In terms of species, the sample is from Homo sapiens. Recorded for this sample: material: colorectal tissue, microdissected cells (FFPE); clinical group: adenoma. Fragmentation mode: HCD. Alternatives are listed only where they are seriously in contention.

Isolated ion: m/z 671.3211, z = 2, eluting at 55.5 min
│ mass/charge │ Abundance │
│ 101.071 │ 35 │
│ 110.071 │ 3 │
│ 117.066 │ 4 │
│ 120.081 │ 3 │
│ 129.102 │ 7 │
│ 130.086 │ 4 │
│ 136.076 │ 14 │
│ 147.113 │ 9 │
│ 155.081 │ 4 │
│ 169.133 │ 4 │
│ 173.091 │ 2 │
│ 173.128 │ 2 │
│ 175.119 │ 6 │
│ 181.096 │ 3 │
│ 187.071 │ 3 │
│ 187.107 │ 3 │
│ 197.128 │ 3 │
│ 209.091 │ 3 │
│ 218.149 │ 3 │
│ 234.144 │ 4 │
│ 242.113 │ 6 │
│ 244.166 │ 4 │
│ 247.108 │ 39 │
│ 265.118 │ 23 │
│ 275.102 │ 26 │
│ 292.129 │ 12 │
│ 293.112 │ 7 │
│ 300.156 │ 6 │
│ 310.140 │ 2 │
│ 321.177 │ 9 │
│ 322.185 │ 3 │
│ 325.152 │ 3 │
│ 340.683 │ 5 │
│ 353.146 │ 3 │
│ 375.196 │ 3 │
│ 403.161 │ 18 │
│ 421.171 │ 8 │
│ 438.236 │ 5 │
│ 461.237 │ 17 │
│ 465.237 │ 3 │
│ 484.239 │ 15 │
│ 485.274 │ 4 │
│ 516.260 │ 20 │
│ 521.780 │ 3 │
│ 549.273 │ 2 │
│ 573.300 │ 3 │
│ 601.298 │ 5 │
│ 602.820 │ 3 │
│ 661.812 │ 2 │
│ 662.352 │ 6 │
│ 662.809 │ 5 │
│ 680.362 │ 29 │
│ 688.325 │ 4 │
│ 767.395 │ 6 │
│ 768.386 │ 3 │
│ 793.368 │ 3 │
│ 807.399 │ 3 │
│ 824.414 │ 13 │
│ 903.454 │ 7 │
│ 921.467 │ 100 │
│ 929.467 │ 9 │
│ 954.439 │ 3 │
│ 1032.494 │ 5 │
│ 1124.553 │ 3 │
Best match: EYQPGSPVYSSK
Reliability: secure, 99%
Modified residues: none
Share of listed intensity explained: 75%
Backbone bonds with an ion: 9 of 11
From protein: Mucin-2 (MUC2, Q02817)
Measured neutral mass: 1340.628 Da
Annotation:
101.07 → immonium Q
129.10 → y1-H2O
130.09 → y1-NH3
136.08 → immonium Y
147.11 → y1
155.08 → int(PG)
169.13 → int(PV-CO)
197.13 → int(PV)
234.14 → y2
242.11 → int(PGS)
265.12 → a2
275.10 → b2-H2O
292.13 → int(YQ)
293.11 → b2
321.18 → y3
340.68 → y6(2+)
375.20 → y7-H2O(2+)
403.16 → b3-H2O
421.17 → b3
438.24 → int(PGSPV)
461.24 → y9(2+)
484.24 → y4
516.26 → y10-H2O(2+)
601.30 → int(PGSPVY)
662.35 → y6-H2O
662.81 → prec-NH3(2+)
680.36 → y6
767.40 → y7
824.41 → y8
903.45 → y9-H2O
921.47 → y9
1032.49 → y10-NH3